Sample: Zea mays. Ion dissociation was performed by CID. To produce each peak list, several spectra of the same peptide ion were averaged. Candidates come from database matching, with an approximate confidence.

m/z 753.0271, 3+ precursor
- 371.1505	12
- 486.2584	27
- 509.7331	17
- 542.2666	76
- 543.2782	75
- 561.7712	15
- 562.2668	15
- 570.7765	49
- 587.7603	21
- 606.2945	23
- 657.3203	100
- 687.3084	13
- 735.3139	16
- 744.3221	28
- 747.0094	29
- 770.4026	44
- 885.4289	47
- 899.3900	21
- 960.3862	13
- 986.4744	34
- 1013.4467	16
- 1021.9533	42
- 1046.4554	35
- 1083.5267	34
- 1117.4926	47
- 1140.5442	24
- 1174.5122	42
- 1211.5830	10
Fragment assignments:
ion	m/z
internal GPTD	371.1505
y4	486.2584
y10++	542.2666
y5	543.2782
y11-H2O++	561.7712
y11-NH3++	562.2668
y11++	570.7765
b12++	587.7603
y12++	606.2945
y6	657.3203
b15-H2O++	735.3139
b15++	744.3221
prec-H2O+++	747.0094
y7	770.4026
y8	885.4289
b9	899.3900
y9	986.4744
y20-NH3++	1013.4467
y20++	1021.9533
b10	1046.4554
y10	1083.5267
b11	1117.4926
y11	1140.5442
b12	1174.5122
y12	1211.5830
Best candidate: TIGVSHC[+57.0215]SGFAGPTDLNGPVDR - 0.99
PTMs: carbamidomethylation on C7; Residues the ladder does not order: T1-I2, G3-G9, P19-R22